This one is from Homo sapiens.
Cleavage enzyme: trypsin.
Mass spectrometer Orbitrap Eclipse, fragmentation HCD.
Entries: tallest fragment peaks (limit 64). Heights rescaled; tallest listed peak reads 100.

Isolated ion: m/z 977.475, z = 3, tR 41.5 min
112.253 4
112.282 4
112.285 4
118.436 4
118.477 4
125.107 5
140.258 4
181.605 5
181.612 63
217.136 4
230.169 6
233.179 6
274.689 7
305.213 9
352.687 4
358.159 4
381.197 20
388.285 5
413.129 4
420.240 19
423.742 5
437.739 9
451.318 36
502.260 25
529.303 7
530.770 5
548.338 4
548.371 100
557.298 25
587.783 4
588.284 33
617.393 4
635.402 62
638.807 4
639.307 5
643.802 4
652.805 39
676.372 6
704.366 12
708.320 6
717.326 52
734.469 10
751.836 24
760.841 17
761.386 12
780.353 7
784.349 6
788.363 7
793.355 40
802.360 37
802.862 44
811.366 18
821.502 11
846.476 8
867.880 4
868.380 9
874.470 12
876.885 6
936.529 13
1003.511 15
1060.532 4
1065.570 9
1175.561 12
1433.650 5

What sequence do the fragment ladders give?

Since the precursor at m/z 977.475 has charge 3+, its neutral mass is 2929.403 Da.

y ladder as read from the C-terminus, with water plus a proton (19.018) as the base:
y1 451.318: +432.300 = K(+304.21)
y2 548.371: +97.053 = P
y3 635.402: +87.031 = S
y4 734.469: +99.067 = V
y5 821.502: +87.033 = S
y6 936.529: +115.027 = D
y7 1065.570: +129.041 = E
Gap between the last y ion and the whole peptide (MH+): 1864.84 = an open gap

b ladder, read from the N-terminal end, beginning with a proton (1.007):
b1 420.240: +419.233 = D with the terminal +304.21
b2 557.298: +137.058 = H
b3 704.366: +147.068 = F
b4 761.386: +57.020 = G
b5 874.470: +113.084 = L/I
b6 1003.511: +129.041 = E
b7 1060.532: +57.021 = G
b8 1175.561: +115.029 = D
b10 1433.650: +258.089 = a gap consistent with E + E

Between the cleavages of b 1433.650 and y 1065.570, by the precursor mass: 432.20 = an open gap

These steps get as far as (+304.21)-DHFGLEGD<gap 258.089><gap 432.20>EDSVSPK(+304.21), leaving the gaps open. L stands for leucine or isoleucine, which have the same mass.

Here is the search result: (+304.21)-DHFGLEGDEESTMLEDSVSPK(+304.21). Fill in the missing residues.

EE weighs 258.085, for the gap of 258.089.
STML weighs 432.204, for the gap of 432.20.
Total: 2929.415 Da calculated, 2929.403 Da from the precursor.

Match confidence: very high, 99%
Fragment ions:
y(2)²⁺: 274.689
tag ion: 305.213
b(3)²⁺: 352.687
int. LED: 358.159
b(4)²⁺: 381.197
b(1): 420.240
b(5)²⁺: 437.739
y(1): 451.318
b(6)²⁺: 502.260
a(2): 529.303
b(7)²⁺: 530.770
y(2): 548.371
b(2): 557.298
b(8)²⁺: 588.284
y(3)-H2O: 617.393
y(3): 635.402
b(9)-H2O²⁺: 643.802
b(9)²⁺: 652.805
a(3): 676.372
b(3): 704.366
b(10)-H2O²⁺: 708.320
b(10)²⁺: 717.326
y(4): 734.469
b(11)-H2O²⁺: 751.836
b(11)²⁺: 760.841
b(4): 761.386
b(12)-H2O²⁺: 802.360
b(12)-H2O²⁺ iso1: 802.862
b(12)²⁺: 811.366
y(5): 821.502
a(5): 846.476
b(13)-H2O²⁺: 867.880
b(5): 874.470
b(13)²⁺: 876.885
y(6): 936.529
b(6): 1003.511
b(7): 1060.532
y(7): 1065.570
b(8): 1175.561
b(10): 1433.650